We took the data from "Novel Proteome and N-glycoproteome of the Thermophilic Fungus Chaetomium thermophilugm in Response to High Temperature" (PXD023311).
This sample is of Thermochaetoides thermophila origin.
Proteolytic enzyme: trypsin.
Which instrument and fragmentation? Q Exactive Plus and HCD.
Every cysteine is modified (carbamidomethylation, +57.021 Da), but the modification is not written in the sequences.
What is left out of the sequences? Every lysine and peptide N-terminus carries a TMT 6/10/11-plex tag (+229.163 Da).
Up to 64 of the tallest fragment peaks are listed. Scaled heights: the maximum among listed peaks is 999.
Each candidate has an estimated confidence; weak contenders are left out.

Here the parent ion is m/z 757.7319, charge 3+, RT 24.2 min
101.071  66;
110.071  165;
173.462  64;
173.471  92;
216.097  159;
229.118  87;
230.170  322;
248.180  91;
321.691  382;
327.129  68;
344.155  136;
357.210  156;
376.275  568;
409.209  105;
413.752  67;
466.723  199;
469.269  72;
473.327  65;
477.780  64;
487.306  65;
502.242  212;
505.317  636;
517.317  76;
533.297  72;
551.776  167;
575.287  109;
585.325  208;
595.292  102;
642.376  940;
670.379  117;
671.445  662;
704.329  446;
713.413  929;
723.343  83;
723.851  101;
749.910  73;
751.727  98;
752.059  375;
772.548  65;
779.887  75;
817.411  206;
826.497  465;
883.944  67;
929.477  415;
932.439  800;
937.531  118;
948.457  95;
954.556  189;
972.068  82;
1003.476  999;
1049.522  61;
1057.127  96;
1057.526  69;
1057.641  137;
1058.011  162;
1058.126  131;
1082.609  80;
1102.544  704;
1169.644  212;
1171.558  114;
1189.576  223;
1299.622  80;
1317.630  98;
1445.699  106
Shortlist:
1. SEEELDAVSQQLAHEK (prob. 99%)
Mods: only the fixed ones
Calculated monoisotopic mass: 2270.1796 Da
Precursor mass error: -2.5 ppm
Matched intensity: 76%
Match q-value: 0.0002
Taxon: Chaetomium thermophilum
Precursor neutral mass: 2270.174 Da
Ions assigned: 101.07 -> imm. Q, 110.07 -> imm. H, 216.10 -> internal SQ, 229.12 -> internal LD, 230.17 -> tag ion, 321.69 -> y3++, 344.16 -> internal SQQ, 357.21 -> y4++, 376.28 -> y1, 413.75 -> y5++, 469.27 -> y6-NH3++, 477.78 -> y6++, 487.31 -> y2-H2O, 505.32 -> y2, 533.30 -> y7-NH3++, 575.29 -> b3, 585.33 -> y8++, 642.38 -> y3, 670.38 -> y10++, 704.33 -> b4, 713.41 -> y4, 751.73 -> precursor-H2O+++, 752.06 -> precursor-NH3+++, 817.41 -> b5, 826.50 -> y5, 883.94 -> b14++, 932.44 -> b6, 937.53 -> y6-NH3, 948.46 -> b15++, 954.56 -> y6, 1003.48 -> b7, 1082.61 -> y7, 1102.54 -> b8, 1169.64 -> y8, 1171.56 -> b9-H2O, 1189.58 -> b9, 1299.62 -> b10-H2O, 1317.63 -> b10, 1445.70 -> b11